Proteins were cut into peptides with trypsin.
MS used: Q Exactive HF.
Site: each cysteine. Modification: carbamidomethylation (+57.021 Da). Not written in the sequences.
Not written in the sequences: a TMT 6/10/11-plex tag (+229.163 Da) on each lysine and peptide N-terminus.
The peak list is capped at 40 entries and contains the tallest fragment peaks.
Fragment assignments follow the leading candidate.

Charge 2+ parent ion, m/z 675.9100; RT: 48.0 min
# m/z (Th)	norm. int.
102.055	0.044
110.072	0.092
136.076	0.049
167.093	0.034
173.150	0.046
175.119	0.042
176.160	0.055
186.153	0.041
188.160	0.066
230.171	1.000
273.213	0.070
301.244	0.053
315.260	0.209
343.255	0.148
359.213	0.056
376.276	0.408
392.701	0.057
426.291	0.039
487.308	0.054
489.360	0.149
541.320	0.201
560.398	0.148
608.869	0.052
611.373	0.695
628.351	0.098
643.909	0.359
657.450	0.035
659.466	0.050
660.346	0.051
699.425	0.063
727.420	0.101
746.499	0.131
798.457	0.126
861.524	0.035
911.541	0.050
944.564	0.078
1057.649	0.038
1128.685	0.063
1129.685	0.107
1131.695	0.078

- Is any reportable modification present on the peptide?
  Reportable modification: yes; oxidation on M2.

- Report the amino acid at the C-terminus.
  That is lysine (K).

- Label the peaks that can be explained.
  - 376.276: y1
- 489.360: y2
- 560.398: y3
- 659.466: y4
- 746.499: y5
- 861.524: y6
- 343.255: b1
- 944.564: y7-CH4SO
- 426.291: b2-CH4SO
- 541.320: b3-CH4SO
- 628.351: b4-CH4SO
- 727.420: b5-CH4SO
- 798.457: b6-CH4SO
- 911.541: b7-CH4SO
- 315.260: a1
- 643.909: p-CH4SO++
- 230.171: intact tag

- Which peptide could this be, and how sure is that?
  {"LM[+15.9949]DSVALK": "very high"}